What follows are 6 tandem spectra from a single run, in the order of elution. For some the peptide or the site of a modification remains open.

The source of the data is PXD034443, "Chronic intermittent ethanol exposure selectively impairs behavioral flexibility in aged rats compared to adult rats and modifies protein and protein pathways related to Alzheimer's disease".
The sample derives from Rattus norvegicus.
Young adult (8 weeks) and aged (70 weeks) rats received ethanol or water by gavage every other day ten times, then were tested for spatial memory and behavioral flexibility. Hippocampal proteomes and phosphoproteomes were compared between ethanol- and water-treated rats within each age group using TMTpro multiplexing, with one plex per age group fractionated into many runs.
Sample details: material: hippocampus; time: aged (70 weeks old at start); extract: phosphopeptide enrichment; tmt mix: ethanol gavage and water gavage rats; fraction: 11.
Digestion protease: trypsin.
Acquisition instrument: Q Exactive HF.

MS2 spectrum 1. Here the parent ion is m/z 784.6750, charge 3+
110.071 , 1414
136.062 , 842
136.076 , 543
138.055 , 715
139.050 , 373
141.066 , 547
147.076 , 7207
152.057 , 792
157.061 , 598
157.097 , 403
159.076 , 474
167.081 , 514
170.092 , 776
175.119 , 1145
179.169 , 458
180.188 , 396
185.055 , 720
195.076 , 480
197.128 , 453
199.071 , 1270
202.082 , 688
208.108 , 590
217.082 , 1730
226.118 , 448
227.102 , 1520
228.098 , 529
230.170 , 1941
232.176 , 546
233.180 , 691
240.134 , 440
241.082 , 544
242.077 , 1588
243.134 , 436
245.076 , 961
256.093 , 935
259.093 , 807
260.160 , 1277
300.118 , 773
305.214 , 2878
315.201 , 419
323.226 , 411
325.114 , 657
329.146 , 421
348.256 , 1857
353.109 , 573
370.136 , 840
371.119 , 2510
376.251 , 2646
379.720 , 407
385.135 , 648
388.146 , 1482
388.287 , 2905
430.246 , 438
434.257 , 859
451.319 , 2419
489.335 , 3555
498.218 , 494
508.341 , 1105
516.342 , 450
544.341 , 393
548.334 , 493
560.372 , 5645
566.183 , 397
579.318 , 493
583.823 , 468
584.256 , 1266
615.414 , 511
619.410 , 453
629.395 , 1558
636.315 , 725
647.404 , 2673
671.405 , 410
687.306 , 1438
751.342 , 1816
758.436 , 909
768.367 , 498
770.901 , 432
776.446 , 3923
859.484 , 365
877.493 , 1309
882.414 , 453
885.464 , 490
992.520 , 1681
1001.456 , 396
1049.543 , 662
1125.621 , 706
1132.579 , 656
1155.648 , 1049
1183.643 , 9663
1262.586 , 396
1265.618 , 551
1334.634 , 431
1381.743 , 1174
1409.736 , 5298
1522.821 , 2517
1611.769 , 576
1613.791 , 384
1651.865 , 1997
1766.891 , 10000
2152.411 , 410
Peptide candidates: {"[TMTpro]-ALASETN[Deamidated]GT[Phospho]DSNGSNSSNIQ": "85%"}
Marked peaks:
147.076,y1
243.134,y2-NH3
260.160,y2
305.214,tag ion
348.256,a1
376.251,b1
489.335,b2
560.372,b3
619.410,a4
629.395,b4-H2O
647.404,b4
758.436,b5-H2O
776.446,b5
859.484,b6-H2O
877.493,b6
992.520,b7
1049.543,b8
1132.579,b9-H3PO4
1334.634,b11-H3PO4

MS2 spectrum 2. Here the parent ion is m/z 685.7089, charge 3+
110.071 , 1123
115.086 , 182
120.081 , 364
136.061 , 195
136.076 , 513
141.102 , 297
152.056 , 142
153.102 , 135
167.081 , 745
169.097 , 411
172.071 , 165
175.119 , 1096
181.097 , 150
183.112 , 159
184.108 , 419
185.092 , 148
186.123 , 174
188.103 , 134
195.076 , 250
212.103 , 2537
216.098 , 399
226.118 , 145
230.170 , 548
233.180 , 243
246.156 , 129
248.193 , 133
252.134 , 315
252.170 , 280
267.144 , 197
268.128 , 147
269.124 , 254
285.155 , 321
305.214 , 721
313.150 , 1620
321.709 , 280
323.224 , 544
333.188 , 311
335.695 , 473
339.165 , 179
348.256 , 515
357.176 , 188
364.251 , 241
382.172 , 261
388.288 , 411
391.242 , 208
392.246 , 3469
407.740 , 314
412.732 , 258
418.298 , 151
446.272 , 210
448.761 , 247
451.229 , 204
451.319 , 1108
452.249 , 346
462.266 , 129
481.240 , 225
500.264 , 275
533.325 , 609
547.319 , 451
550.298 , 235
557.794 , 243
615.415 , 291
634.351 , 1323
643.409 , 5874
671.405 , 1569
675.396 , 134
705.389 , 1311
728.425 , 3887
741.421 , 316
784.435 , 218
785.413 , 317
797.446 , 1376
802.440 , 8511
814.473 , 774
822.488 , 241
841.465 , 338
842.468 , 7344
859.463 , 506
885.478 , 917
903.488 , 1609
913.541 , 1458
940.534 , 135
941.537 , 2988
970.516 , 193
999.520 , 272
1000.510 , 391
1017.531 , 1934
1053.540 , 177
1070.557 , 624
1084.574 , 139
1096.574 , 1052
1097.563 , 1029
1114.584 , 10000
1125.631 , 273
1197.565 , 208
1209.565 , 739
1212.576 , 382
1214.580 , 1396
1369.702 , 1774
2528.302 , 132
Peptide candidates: {"[TMTpro]-SPS[Dehydrated]LGNVPNTPASTISAR": "85%"}
Marked peaks:
141.102,internal PA-CO
167.081,internal PS[Dehydrated]
169.097,internal PA
172.071,internal GN
175.119,y1
183.112,internal S[Dehydrated]L
184.108,internal PN-CO
188.103,internal NT-CO
212.103,internal PN
216.098,internal NT
246.156,y2
285.155,internal LGN
305.214,tag ion
313.150,internal PNT
333.188,y3
357.176,internal TPAS
364.251,a1
392.246,b1
446.272,y4
451.229,internal PS[Dehydrated]LGN
452.249,y9²⁺
481.240,internal PNTPA
500.264,y10-H2O²⁺
547.319,y5
550.298,internal PS[Dehydrated]LGNV
557.794,y11²⁺
634.351,y6
643.409,a4
671.405,b4
705.389,y7
728.425,b5
784.435,y8-H2O
785.413,y8-NH3
802.440,y8
814.473,a6
842.468,b6
885.478,y9-H2O
903.488,y9
913.541,a7
941.537,b7
999.520,y10-H2O
1000.510,y10-NH3
1017.531,y10
1096.574,y11-H2O
1097.563,y11-NH3
1114.584,y11

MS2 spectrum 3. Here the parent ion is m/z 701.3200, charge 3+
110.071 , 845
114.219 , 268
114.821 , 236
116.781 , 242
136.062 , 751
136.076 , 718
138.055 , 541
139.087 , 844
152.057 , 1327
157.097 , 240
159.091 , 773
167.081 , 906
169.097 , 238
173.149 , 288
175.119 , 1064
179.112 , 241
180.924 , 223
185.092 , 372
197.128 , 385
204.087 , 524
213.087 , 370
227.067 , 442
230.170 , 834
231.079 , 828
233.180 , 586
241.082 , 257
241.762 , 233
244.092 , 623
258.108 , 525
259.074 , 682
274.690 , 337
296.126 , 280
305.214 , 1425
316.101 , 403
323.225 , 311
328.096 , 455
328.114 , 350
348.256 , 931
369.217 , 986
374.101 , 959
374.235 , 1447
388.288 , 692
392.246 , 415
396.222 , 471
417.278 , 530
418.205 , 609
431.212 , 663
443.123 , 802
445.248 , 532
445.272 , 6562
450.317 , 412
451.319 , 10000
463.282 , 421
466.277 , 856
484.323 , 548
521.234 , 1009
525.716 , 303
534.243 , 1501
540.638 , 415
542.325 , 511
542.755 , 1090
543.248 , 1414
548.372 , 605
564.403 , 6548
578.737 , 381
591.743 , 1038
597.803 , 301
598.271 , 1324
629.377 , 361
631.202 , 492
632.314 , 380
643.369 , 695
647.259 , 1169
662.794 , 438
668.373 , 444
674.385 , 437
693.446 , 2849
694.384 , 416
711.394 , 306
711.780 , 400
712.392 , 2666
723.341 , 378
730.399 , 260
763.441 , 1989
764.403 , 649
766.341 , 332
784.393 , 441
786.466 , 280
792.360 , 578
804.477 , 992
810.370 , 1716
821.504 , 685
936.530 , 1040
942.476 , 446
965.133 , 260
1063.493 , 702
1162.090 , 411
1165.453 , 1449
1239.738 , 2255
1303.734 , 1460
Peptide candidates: {"[TMTpro]-S[Phospho]APTS[Phospho]PC[Carbamidomethyl]DQELK[TMTpro] as its M+1 isotope": "95%"}
Marked peaks:
305.214,tag ion
445.272,b2-H3PO4
451.319,y1
542.325,b3-H3PO4
543.248,b2
564.403,y2
643.369,b4-H3PO4
693.446,y3
723.341,b4-H2O
804.477,y4-NH3
810.370,b5-H3PO4
821.504,y4
936.530,y5

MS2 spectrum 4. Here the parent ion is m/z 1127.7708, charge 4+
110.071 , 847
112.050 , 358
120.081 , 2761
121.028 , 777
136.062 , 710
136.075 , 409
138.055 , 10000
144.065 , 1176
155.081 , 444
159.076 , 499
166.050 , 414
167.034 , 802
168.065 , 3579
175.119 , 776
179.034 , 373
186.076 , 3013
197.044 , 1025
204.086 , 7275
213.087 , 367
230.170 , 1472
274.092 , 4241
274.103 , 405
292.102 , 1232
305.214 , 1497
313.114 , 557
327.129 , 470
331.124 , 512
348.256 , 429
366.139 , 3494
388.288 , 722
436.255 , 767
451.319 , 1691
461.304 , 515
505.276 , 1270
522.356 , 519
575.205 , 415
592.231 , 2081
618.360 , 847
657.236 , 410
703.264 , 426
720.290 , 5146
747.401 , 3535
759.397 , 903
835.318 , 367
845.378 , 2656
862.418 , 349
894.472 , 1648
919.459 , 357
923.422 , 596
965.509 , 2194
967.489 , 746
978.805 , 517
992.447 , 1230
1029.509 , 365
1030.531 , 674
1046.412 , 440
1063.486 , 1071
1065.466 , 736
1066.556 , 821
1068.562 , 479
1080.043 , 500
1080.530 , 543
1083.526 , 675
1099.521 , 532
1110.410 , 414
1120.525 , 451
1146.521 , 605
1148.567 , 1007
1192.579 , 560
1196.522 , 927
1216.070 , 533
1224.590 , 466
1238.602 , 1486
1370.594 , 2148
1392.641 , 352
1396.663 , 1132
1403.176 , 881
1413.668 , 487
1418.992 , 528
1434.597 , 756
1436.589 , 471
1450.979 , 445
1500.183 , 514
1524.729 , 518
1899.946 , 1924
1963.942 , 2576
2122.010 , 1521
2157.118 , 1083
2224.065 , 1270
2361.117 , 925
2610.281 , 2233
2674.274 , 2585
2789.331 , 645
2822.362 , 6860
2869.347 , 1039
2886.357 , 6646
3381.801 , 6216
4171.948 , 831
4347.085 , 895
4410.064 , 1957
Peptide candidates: {"[TMTpro]-MS[Phospho]LEFATGDGTQPN[Deamidated]GGLSHTGTPK[TMTpro]PAGVQM[Oxidation]DQPC[Carbamidomethyl]C[Carbamidomethyl]R": "90%"}
Marked peaks:
110.071,immonium H
120.081,immonium F
175.119,y1
274.103,internal TGD
305.214,tag ion
327.129,internal PN[Deamidated]GG
331.124,internal TGDG
436.255,b1
505.276,b2-H3PO4
575.205,y4-NH3
592.231,y4
618.360,b3-H3PO4
703.264,y5-NH3
720.290,y5
747.401,b4-H3PO4
835.318,y6
845.378,b4
894.472,b5-H3PO4
965.509,b6-H3PO4
992.447,b5
1046.412,y8-CH4SO
1063.486,b6
1066.556,b7-H3PO4
1110.410,y8
1146.521,b7-H2O
1238.602,b9-H3PO4
1370.594,y12-CH4SO
1396.663,b11-H3PO4
1434.597,y12
1524.729,b12-H3PO4
1899.946,y14-CH4SO
1963.942,y14
2122.010,y16
2610.281,y22-CH4SO
2674.274,y22
2822.362,y24-CH4SO
2869.347,y24-NH3
2886.357,y24

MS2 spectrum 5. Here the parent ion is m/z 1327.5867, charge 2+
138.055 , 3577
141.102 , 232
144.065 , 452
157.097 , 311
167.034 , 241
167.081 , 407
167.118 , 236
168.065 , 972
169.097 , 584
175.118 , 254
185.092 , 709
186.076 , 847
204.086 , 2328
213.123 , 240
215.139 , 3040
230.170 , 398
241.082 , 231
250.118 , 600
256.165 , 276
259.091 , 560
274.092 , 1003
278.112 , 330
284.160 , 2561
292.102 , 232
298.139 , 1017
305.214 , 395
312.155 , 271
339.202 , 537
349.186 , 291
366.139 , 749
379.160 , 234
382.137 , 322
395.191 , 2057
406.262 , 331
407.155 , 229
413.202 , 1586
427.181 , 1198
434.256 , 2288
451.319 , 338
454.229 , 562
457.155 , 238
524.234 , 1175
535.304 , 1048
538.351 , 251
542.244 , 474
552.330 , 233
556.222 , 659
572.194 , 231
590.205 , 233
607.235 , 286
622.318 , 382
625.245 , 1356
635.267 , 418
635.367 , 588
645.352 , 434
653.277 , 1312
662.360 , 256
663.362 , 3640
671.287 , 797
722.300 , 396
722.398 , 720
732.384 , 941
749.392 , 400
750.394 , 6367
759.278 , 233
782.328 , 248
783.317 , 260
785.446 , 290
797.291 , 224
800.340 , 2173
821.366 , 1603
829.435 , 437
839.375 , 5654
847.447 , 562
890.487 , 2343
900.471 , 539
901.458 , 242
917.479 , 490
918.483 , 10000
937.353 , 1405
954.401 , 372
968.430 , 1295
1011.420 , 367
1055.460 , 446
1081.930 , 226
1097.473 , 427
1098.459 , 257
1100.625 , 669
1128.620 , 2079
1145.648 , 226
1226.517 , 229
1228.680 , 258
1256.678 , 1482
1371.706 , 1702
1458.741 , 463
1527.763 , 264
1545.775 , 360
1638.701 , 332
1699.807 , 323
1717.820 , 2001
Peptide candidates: {"[TMTpro]-ETQSPAPLQN[Deamidated]SSGDPAEEES[Phospho]PV": "90%"}
Marked peaks:
141.102,internal PA-CO
157.097,internal SP-CO
167.081,internal SP-H2O
169.097,internal PA
185.092,internal SP
215.139,y2
241.082,internal EE-H2O
259.091,internal EE
284.160,y3-H3PO4
298.139,internal PAE
305.214,tag ion
339.202,internal PLQ
382.137,y3
406.262,a1
413.202,y4-H3PO4
427.181,internal PAEE
434.256,b1
454.229,internal PLQN[Deamidated]
535.304,b2
542.244,y5-H3PO4
556.222,internal PAEEE
622.318,internal PAPLQN[Deamidated]
635.367,a3
645.352,b3-H2O
663.362,b3
671.287,y6-H3PO4
722.398,a4
732.384,b4-H2O
750.394,b4
829.435,b5-H2O
839.375,y8-H3PO4
847.447,b5
890.487,a6
900.471,b6-H2O
901.458,b6-NH3
918.483,b6
937.353,y8
954.401,y9-H3PO4
1011.420,y10-H3PO4
1098.459,y11-H3PO4
1100.625,a8
1128.620,b8
1228.680,a9
1256.678,b9
1371.706,b10
1458.741,b11
1527.763,b12-H2O
1545.775,b12
1638.701,y16-H3PO4
1699.807,b14-H2O
1717.820,b14

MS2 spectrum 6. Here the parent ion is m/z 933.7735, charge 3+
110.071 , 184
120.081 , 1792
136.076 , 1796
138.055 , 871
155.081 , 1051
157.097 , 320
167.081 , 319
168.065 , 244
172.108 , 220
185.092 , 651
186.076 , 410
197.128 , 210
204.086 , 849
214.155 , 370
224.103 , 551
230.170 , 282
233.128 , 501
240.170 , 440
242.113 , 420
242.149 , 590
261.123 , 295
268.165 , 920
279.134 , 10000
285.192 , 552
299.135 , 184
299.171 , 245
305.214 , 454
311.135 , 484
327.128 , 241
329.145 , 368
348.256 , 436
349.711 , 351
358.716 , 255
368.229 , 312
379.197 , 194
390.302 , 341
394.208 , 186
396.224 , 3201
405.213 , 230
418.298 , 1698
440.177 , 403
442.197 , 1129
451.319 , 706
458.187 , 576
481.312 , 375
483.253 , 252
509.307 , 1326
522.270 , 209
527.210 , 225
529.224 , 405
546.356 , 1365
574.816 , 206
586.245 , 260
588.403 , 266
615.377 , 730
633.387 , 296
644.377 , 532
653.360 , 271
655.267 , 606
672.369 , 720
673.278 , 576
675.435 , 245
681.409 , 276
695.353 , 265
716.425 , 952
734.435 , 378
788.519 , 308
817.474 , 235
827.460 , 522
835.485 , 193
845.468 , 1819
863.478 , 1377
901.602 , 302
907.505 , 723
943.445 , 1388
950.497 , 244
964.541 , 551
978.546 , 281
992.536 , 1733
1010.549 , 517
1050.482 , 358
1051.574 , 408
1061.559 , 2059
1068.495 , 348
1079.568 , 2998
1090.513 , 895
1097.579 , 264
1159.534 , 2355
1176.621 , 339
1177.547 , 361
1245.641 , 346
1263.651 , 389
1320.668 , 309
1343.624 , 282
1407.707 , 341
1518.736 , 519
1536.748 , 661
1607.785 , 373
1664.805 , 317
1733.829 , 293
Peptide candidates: {"[TMTpro]-LQST[Phospho]EFSPSGSEAGSPGLQIYPY": "75%", "[TMTpro]-LQS[Phospho]TEFSPSGSEAGSPGLQIYPY": "15%", "[TMTpro]-LQSTEFS[Phospho]PSGSEAGSPGLQIYPY": "10%"}
Marked peaks under the best match:
120.081,immonium F
136.076,immonium Y
155.081,internal PG
157.097,internal SP-CO
167.081,internal SP-H2O
185.092,internal SP
214.155,internal LQ-CO
224.103,internal PSG-H2O
242.113,internal PSG
242.149,internal LQ
261.123,y2-H2O
268.165,internal PGL
279.134,y2
299.135,internal GSPG
299.171,internal GLQ
305.214,tag ion
329.145,internal SPSG
390.302,a1
396.224,internal PGLQ
405.213,internal QIY
418.298,b1
442.197,y3
458.187,internal PSGSE
509.307,internal PGLQI
529.224,internal PSGSEA
546.356,b2
615.377,b3-H2O
633.387,b3
672.369,internal PGLQIY
716.425,b4-H3PO4
845.468,b5-H3PO4
943.445,b5
950.497,y8
992.536,b6-H3PO4
1079.568,b7-H3PO4
1090.513,b6
1159.534,b7-H2O
1176.621,b8-H3PO4
1177.547,b7
1263.651,b9-H3PO4
1320.668,b10-H3PO4
1343.624,b9-H2O
1407.707,b11-H3PO4
1536.748,b12-H3PO4
1607.785,b13-H3PO4
1664.805,b14-H3PO4